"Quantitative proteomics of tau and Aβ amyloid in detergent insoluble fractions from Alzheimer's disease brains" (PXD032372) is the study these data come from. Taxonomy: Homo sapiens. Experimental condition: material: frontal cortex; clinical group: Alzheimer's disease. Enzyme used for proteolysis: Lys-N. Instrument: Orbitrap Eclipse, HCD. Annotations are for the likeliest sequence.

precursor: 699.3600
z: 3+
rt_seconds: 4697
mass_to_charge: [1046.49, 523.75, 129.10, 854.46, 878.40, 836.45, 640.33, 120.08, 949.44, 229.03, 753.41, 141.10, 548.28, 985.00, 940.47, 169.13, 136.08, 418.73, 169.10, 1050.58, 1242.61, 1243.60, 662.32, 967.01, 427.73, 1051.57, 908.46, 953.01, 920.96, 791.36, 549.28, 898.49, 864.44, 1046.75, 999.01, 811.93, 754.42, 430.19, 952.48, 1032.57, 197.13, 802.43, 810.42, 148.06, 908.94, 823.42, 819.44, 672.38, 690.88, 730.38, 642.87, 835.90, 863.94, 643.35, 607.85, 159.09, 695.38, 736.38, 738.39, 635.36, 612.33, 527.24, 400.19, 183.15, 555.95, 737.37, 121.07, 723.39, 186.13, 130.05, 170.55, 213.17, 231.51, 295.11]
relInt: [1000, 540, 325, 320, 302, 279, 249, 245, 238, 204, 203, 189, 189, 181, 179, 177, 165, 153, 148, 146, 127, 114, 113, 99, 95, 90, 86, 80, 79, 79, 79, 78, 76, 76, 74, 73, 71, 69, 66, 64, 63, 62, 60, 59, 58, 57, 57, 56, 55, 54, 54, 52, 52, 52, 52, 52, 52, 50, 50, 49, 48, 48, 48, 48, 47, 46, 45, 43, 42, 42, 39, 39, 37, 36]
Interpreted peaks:
y1+ +E 148.06
y4+ +PFR 548.28
y5+ +N 662.32
y6+ +E 791.36
y7+ +S 878.40
y8+ +A 949.44
y9+ +P 1046.49
y9++ 523.75
y11+ +PV 1242.61
b3+ +KED[+57.0215] 430.19
b4+ +P 527.24
b5+ +L 640.33
b6+ +L 753.41
b7+ +T 854.46
b7++ 427.73
b9+ +PV 1050.58
b15++ 823.42
y1-H2O+ 130.05
b6-NH3+ 736.38
b7-H2O+ 836.45
b7-H2O++ 418.73
b9-H2O+ 1032.57
a5+ 612.33
int PA-CO 141.10
int PA 169.10
int PV-CO 169.13
int PV 197.13
immonium F 120.08
Proposed peptide: KED[+57.0215]PLLTPVPASENPFRE - doubtful, 25%; or [+57.0215]-KEDPLLTPVPASENPFRE - doubtful, 25%; or KE[+57.0215]DPLLTPVPASENPFRE - doubtful, 20%; or K[+57.0215]EDPLLTPVPASENPFRE - doubtful, 20%
The fragments leave the site open.
Source protein: Guanine nucleotide-binding protein G(I)/G(S)/G(O) subunit gamma-2 (GNG2, P59768)
Species: Homo sapiens
Precursor neutral mass: 2095.058 Da